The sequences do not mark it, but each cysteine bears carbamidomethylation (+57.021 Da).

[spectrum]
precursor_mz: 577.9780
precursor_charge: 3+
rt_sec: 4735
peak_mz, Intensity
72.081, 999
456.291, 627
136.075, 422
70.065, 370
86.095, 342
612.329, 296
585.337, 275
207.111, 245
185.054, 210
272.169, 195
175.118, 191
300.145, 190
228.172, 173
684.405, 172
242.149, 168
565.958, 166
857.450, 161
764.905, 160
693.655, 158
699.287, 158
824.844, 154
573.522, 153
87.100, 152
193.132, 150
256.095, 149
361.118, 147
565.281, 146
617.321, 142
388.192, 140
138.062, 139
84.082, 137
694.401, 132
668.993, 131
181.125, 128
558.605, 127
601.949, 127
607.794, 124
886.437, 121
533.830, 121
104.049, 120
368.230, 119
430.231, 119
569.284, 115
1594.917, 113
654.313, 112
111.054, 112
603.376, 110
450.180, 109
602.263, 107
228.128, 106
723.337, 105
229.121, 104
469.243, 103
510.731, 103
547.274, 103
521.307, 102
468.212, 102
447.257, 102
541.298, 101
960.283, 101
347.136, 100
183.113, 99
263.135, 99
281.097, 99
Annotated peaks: 175.118 y1 +R; 272.169 y2 +P; 193.132 y3(2+) +L; 456.291 y4 +A; 585.337 y5 +E; 684.405 y6 +V; 242.149 b2 +QL; 541.298 b5 +AVE; 612.329 b6 +A; 368.230 y3-NH3; 70.065 immonium P; 72.081 immonium V; 86.095 immonium L/I; 136.075 immonium Y
Proposed sequence: QLAVEAYADSVEALPR, 90%
PTMs: none
Backbone bonds with an ion: 9 of 15
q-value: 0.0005
Neutral mass: 1730.912 Da
Residues whose order the peaks leave open: Q1-L2, A3-E5, Y7-S10

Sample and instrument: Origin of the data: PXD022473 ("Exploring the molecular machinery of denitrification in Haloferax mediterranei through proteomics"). The material is from Haloferax mediterranei ATCC 33500. Recorded for this sample: strain: R-4 (ATCC 33500); material: membrane fraction (detergent micelles); genotype: wild type; treatment: anaerobic with 50 mM nitrate (denitrifying); time: 6 days anaerobic incubation; medium: 20% salt water with 0.5% yeast extract; extract: Triton X-100 solubilised membrane proteins; method: reversed-phase peptide LC, positive ESI QTOF, Auto MS/MS. Proteins were proteolysed with trypsin. Fragmentation mode: CID.